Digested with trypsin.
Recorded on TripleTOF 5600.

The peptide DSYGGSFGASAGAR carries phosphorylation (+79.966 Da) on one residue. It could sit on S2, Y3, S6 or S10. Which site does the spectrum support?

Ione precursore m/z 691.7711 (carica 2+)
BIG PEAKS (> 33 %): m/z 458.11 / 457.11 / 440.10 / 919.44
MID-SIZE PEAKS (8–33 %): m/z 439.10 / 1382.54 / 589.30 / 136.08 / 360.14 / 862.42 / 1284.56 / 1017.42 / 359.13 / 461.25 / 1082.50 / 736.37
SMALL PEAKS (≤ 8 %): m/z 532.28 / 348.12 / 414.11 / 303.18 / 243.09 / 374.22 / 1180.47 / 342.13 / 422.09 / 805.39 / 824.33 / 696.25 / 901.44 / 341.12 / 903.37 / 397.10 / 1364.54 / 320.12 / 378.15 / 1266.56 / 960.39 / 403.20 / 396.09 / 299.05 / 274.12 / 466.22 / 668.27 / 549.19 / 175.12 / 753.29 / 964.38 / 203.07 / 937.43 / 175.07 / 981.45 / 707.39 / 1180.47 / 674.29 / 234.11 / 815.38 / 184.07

The modification is placed on S6, which gives DSYGGS(+79.97)FGASAGAR. y9 at 903.37, y10 at 960.39 and y11 at 1017.42 will fit S6 but will not fit Y3. The ions y9 at 903.37, y11 at 1017.42 and y12 at 1180.47 fit S6 and not S2. What is seen for y5 at 461.25, y7 at 589.30 and y8 at 736.37 fits S6 and does not fit S10.

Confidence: 99%
Annotated peaks: 136.08 is imm Y, 175.07 is a2, 175.12 is y1, 203.07 is b2, 303.18 is y3, 348.12 is b3-H2O, 374.22 is y4, 403.20 is y9-H3PO4^2, 461.25 is y5, 532.28 is y6, 549.19 is b6-H3PO4, 589.30 is y7, 736.37 is y8, 753.29 is b8-H3PO4, 805.39 is y9-H3PO4, 862.42 is y10-H3PO4, 903.37 is y9, 919.44 is y11-H3PO4, 960.39 is y10, 1017.42 is y11, 1082.50 is y12-H3PO4, 1180.47 is y12, 1382.54 is prec